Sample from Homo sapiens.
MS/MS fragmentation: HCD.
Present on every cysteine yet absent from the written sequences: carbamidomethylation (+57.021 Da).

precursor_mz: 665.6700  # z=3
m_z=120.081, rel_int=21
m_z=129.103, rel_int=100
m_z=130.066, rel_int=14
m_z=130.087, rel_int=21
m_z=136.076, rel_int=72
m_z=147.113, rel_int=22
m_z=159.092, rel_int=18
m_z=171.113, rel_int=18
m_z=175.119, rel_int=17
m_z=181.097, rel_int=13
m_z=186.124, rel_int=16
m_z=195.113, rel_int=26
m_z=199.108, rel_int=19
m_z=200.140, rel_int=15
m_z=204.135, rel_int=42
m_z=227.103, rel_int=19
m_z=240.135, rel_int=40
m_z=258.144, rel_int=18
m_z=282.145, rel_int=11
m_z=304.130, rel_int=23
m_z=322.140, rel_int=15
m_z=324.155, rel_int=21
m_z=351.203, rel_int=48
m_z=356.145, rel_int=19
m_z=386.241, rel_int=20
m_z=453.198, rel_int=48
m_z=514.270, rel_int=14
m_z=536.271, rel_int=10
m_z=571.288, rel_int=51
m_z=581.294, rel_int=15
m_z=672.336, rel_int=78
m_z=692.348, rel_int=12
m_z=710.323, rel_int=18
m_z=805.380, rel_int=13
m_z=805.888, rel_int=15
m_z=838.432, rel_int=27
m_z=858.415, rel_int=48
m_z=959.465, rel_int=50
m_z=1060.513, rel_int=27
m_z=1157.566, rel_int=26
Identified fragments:
129.10: y1-H2O+
672.34: y6+
136.08: Y immonium
571.29: y5+
959.47: y8+
858.42: y7+
351.20: y3+
453.20: int PPEE
204.14: y2+
240.14: b2-H2O+
838.43: b7+
1060.51: y9+
1157.57: y10+
195.11: int PP
304.13: int TGY-H2O
147.11: y1+
324.16: int PPE
120.08: F immonium
130.09: y1-NH3+
386.24: b3+
227.10: int PE
199.11: int PT
356.15: int PEE
159.09: W immonium
171.11: int PT-CO
258.14: b2+
186.12: y2-H2O+
322.14: int TGY
805.89: y14++ isotope
514.27: y4+
181.10: int PT-H2O
805.38: y14++
ID: KEKPPEEPTTWTGYFGK [very high]
Mods: none
Theoretical neutral mass: 1993.9785 Da
Error: +4.8 ppm
Intensity explained: 90%
Bonds covered: 12 of 16
Observed mass: 1993.988 Da